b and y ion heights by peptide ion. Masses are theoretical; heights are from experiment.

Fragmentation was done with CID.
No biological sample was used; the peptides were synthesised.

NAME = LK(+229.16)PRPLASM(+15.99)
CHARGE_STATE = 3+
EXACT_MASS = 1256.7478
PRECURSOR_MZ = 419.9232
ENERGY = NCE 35
166.053:11 (y1+)
236.178:13 (b2++)
253.085:14 (y2+)
324.122:4 (y3+)
345.684:1 (y6++)
362.755:15 (b4++)
394.210:33 (y7++)
411.282:6 (b5++)
467.824:9 (b6++)
471.349:20 (b2+)
503.342:100 (b7++)
534.259:4 (y5+)
546.858:50 (b8++)
572.839:2 (y8++)
787.413:8 (y7+)

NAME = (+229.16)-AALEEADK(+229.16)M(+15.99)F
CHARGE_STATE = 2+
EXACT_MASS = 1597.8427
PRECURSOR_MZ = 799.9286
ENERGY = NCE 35
301.207:10 (b1+)
313.122:2 (y2+)
372.244:15 (b2+)
428.725:2 (y5++)
485.328:25 (b3+)
557.768:6 (y7++)
614.371:25 (b4+)
643.871:59 (b8++)
649.829:2 (y9++)
670.380:84 (y3+)
717.389:46 (b9++)
743.414:46 (b5+)
785.406:15 (y4+)
814.451:8 (b6+)
856.444:13 (y5+)
929.478:100 (b7+)
985.486:14 (y6+)
1114.529:12 (y7+)
1227.613:8 (y8+)
1286.736:1 (b8+)
1298.650:9 (y9+)

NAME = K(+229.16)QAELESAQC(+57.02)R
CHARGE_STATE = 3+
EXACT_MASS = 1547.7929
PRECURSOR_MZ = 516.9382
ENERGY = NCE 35
175.119:7 (y1+)
243.666:2 (b2++)
279.184:5 (b3++)
311.142:1 (y5++)
335.150:18 (y2+)
343.705:18 (b4++)
375.664:1 (y6++)
400.247:53 (b5++)
432.206:16 (y7++)
463.208:33 (y3+)
464.769:100 (b6++)
486.324:16 (b2+)
496.727:22 (y8++)
508.285:65 (b7++)
532.245:4 (y9++)
534.245:28 (y4+)
543.803:51 (b8++)
557.361:4 (b3+)
607.833:30 (b9++)
621.277:39 (y5+)
686.403:11 (b4+)
687.848:14 (b10++)
750.320:22 (y6+)
799.488:5 (b5+)
863.404:5 (y7+)
928.530:2 (b6+)
1063.484:1 (y9+)

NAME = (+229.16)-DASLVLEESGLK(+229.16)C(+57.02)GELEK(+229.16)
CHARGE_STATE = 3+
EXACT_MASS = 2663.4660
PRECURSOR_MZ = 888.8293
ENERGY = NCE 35
345.197:22 (b1+)
376.276:34 (y1+)
416.234:13 (b2+)
503.266:34 (b3+)
505.318:13 (y2+)
616.350:53 (b4+)
618.402:36 (y3+)
661.381:27 (y7++)
715.419:74 (b5+)
717.923:14 (y8++)
746.434:34 (y9++)
747.445:12 (y4+)
789.950:100 (y10++)
804.466:34 (y5+)
828.503:40 (b6+)
850.995:67 (b12++)
854.471:68 (y11++)
918.992:37 (y12++)
931.011:13 (b13++)
957.545:46 (b7+)
959.521:14 (b14++)
964.497:46 (y6+)
975.535:78 (y13++)
1024.043:61 (b15++)
1025.069:64 (y14++)
1080.585:15 (b16++)
1081.611:30 (y15++)
1086.588:36 (b8+)
1125.127:36 (y16++)
1145.106:65 (b17++)
1160.645:54 (y17++)
1173.620:13 (b9+)
1230.641:10 (b10+)
1321.755:12 (y7+)
1343.726:10 (b11+)
1434.839:1 (y8+)
1491.860:4 (y9+)
1578.893:5 (y10+)
1700.984:1 (b12+)
1707.935:3 (y11+)
1836.978:2 (y12+)
1950.062:2 (y13+)

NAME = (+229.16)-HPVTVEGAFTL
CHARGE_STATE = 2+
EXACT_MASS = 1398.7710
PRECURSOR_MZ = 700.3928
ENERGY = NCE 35
233.150:3 (y2+)
367.229:7 (b1+)
380.218:4 (y3+)
382.237:2 (b5++)
446.758:7 (b6++)
475.269:44 (b7++)
508.277:2 (y5+)
510.787:100 (b8++)
563.350:11 (b3+)
584.322:65 (b9++)
634.845:57 (b10++)
637.319:7 (y6+)
664.398:6 (b4+)
736.388:2 (y7+)
763.466:15 (b5+)
837.435:3 (y8+)
892.509:14 (b6+)
949.530:4 (b7+)
1020.568:28 (b8+)
1033.556:5 (y10+)
1167.636:10 (b9+)

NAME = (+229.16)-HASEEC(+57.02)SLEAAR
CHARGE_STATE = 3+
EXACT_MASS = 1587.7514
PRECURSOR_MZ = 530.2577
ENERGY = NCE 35
175.119:17 (y1+)
223.622:1 (y4++)
246.156:7 (y2+)
263.153:9 (b3++)
280.164:3 (y5++)
317.193:29 (y3+)
323.680:3 (y6++)
327.674:14 (b4++)
367.229:10 (b1+)
392.195:68 (b5++)
403.695:25 (y7++)
438.266:23 (b2+)
446.236:71 (y4+)
468.216:17 (y8++)
472.211:91 (b6++)
515.727:68 (b7++)
559.320:49 (y5+)
572.269:10 (b8++)
576.253:9 (y10++)
611.772:3 (y11++)
636.790:30 (b9++)
646.352:100 (y6+)
654.341:28 (b4+)
672.309:29 (b10++)
707.827:14 (b11++)
783.383:28 (b5+)
806.383:35 (y7+)
935.425:7 (y8+)
943.414:4 (b6+)
1030.446:3 (b7+)

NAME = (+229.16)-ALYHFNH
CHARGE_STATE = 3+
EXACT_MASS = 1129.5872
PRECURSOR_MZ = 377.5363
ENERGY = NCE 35
156.077:34 (y1+)
270.120:10 (y2+)
277.627:43 (y4++)
301.207:6 (b1+)
357.710:54 (b4++)
359.159:12 (y5++)
414.291:38 (b2+)
415.701:15 (y6++)
417.188:37 (y3+)
431.245:20 (b5++)
488.266:100 (b6++)
554.247:12 (y4+)
577.355:68 (b3+)
714.414:3 (b4+)